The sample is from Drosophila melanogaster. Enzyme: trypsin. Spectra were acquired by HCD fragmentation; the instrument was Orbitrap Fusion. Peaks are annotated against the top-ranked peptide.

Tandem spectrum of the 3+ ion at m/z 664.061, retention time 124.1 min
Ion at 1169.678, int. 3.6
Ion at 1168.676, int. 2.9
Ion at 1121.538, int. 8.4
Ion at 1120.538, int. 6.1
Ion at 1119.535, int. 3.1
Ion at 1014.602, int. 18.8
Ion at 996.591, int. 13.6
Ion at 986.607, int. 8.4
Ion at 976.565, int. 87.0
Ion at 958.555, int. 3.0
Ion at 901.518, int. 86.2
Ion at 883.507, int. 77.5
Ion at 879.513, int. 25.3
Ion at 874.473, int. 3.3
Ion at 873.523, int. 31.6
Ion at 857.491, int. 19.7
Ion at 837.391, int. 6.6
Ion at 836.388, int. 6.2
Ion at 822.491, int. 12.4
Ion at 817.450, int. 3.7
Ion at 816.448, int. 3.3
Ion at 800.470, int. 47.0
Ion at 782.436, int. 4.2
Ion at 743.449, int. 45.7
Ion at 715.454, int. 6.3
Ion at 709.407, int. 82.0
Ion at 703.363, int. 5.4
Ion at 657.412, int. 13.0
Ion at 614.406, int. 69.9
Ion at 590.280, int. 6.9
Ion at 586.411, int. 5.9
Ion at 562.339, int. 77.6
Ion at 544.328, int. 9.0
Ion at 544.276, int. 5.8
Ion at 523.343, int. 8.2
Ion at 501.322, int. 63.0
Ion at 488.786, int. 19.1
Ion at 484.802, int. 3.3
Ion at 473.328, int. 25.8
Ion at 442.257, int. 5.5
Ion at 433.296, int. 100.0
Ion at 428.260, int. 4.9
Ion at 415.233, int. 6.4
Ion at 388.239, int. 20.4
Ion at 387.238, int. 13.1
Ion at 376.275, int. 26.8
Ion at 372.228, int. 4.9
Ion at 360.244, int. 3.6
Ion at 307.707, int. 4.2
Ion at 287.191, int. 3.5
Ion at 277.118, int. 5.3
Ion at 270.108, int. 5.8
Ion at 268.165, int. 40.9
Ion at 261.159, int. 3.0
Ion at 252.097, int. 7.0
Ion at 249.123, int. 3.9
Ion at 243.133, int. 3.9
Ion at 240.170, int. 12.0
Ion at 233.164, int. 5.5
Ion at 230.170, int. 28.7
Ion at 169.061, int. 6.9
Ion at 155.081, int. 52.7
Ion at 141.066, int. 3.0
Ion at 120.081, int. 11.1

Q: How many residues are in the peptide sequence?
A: 15 residues.

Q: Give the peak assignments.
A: y(1) 376.275 | y(2) 433.296 | y(3) 562.339 | y(4) 709.407 | y(5) 822.491 | y(6) 879.513 | y(7) 976.565 | y(7)(2+) 488.786 | b(1) 287.191 | b(2) 388.239 | b(3) 501.322 | b(4) 614.406 | b(5) 743.449 | b(6) 800.470 | b(7) 901.518 | b(8) 1014.602 | b(10) 1168.676 | y(3)-H2O 544.328 | y(7)-H2O 958.555 | b(7)-H2O 883.507 | b(8)-H2O 996.591 | a(2) 360.244 | a(3) 473.328 | a(4) 586.411 | a(5) 715.454 | a(7) 873.523 | a(8) 986.607 | PG internal 155.081 | LF-CO internal 233.164 | LE internal 243.133 | FE-CO internal 249.123 | LF internal 261.159 | IPG internal 268.165 | FE internal 277.118 | PGLF internal 415.233 | PGLFE internal 544.276 | imm F 120.081 | cleaved tag 230.170 | b(10) iso1 1169.678

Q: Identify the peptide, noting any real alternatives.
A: [+229.1629]-GTILEGTIPGLFEGK[+229.1629]
Confidence: very high, 99%
Competing matches: none

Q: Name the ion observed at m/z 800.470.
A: m/z 800.470 is b(6): the first 6 residues (GTILEG), charge 1+.

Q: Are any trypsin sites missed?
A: Count: 0.

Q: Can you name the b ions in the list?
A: b1, b2, b3, b4, b5, b6, b7, b8 and b10.